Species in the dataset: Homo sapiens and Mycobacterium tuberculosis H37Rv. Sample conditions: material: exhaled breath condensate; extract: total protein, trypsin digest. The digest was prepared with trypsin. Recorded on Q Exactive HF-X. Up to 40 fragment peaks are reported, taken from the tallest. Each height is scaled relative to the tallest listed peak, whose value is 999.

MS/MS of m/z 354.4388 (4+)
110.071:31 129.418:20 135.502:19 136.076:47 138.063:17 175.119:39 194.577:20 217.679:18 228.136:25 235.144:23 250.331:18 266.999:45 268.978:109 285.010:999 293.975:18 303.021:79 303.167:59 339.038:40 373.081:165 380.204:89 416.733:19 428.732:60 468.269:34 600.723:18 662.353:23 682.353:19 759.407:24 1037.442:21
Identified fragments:
175.12,y1 +R
468.27,y4 +GVH
303.17,y5++ +H
662.35,y6 +G
759.41,y7 +P
380.20,y7++
428.73,y8++ +P
235.14,a2
228.14,int VGA
110.07,H immonium
136.08,Y immonium
Candidates:
#1 YVGAAPPPGHGVHR | probable, 90%
Mods: none | Calculated mass: 1413.7266 Da | Precursor error: -0.3 ppm | Backbone bonds with an ion: 6 of 13 | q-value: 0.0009